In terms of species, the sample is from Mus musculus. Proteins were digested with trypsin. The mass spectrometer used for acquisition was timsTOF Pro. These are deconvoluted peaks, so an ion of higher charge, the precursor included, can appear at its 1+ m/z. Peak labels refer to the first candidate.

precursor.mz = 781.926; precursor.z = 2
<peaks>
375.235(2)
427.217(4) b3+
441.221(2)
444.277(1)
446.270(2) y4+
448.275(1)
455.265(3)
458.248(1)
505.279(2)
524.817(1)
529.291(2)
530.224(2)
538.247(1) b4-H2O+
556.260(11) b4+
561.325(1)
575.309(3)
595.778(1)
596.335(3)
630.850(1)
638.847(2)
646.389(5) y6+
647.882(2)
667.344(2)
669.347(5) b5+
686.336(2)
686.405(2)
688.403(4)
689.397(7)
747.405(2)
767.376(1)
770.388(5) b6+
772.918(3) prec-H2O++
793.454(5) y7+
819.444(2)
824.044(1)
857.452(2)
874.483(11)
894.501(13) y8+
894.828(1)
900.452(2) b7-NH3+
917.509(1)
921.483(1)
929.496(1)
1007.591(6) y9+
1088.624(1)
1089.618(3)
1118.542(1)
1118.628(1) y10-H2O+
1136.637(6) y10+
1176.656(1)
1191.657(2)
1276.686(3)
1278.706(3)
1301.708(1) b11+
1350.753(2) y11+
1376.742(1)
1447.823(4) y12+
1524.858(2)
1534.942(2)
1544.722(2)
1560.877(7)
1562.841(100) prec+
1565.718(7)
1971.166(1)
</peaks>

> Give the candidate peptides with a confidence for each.
1. DPK[hydroxyisobutyryl]EITFTVLASR: 0.90

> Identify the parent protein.
Intercellular adhesion molecule 1 (Icam1, P13597), residues 167 to 179.

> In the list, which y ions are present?
y4, y6, y7, y8, y9, y10, y11 and y12.

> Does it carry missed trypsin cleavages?
None were missed.

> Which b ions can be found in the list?
b3, b4, b5, b6 and b11.